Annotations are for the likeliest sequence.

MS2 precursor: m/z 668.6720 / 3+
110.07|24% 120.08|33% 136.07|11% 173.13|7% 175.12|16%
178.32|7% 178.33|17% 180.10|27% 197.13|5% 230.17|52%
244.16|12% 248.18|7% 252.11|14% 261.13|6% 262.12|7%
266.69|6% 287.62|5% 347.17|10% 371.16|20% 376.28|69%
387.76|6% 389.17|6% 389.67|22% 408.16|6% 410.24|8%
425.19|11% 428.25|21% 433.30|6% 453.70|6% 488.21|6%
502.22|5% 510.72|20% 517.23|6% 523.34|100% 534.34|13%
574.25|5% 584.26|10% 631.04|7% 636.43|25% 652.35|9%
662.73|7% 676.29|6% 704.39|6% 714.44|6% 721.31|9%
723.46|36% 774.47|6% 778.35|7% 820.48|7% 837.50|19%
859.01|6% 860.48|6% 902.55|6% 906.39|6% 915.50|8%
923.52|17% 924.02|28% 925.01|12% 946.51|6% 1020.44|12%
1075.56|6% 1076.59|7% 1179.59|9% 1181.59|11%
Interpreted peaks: 110.07 -> immonium H, 120.08 -> immonium F, 230.17 -> whole tag, 252.11 -> b(2), 262.12 -> int(NF), 287.62 -> b(5)^2, 371.16 -> b(3)-H2O, 376.28 -> y(1), 389.17 -> b(3), 389.67 -> b(7)^2, 425.19 -> b(8)^2, 453.70 -> b(9)^2, 510.72 -> b(10)^2, 517.23 -> b(4), 523.34 -> y(2), 574.25 -> b(5), 584.26 -> b(11)^2, 636.43 -> y(3), 721.31 -> b(6), 723.46 -> y(4), 820.48 -> y(5)-NH3, 837.50 -> y(5), 1020.44 -> b(10)
Plausible peptides:
1) HNHQGFGAGNFNSLFK[+229.1629]: 99%
Mods: a TMT 6/10/11-plex tag on K16
Protein match: 4-hydroxyphenylpyruvate dioxygenase (HPD, P32754)
Precursor neutral mass: 2002.994 Da

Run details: Sample: Homo sapiens. Conditions of this sample: material: cultured cells. Digest: trypsin. Acquired on Orbitrap Fusion Lumos with HCD.